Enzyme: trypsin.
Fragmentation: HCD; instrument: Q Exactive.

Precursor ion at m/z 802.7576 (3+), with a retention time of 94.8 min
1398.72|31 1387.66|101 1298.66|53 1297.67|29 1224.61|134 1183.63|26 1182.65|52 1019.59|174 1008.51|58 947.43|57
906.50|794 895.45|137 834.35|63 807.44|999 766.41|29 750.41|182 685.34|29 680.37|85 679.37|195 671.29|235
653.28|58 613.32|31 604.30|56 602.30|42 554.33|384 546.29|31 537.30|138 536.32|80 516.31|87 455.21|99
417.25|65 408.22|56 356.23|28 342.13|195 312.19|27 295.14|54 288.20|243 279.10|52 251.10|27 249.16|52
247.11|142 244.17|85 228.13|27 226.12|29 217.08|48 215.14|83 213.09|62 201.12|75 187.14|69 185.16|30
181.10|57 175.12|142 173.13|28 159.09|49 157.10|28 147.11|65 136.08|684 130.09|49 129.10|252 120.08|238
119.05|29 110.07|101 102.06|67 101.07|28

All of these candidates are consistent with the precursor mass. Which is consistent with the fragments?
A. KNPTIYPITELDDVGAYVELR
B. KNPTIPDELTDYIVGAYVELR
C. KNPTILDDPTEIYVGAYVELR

B, sequence KNPTIPDELTDYIVGAYVELR. b and y ions with a match: 9 for A, 16 for B and 11 for C.

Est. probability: 99%
Ion assignments:
102.06 immonium E
129.10 int(VG-CO)
136.08 immonium Y
157.10 int(VG)
175.12 y1
187.14 int(TI-CO)
213.09 int(PD)
215.14 int(TI)
217.08 int(TD)
226.12 b2-NH3
228.13 int(VGA)
251.10 int(DY-CO)
279.10 int(DY)
288.20 y2
312.19 int(PTI)
342.13 int(PDE)
417.25 y3
455.21 int(IPDE)
516.31 y4
536.32 b5-H2O
537.30 b5-NH3
546.29 b10-H2O^2+
554.33 b5
671.29 int(PDELTD)
679.37 y5
685.34 b12-H2O^2+
750.41 y6
766.41 b7
807.44 y7
895.45 b8
906.50 y8
1019.59 y9
1182.65 y10
1224.61 b11
1297.67 y11
1398.72 y12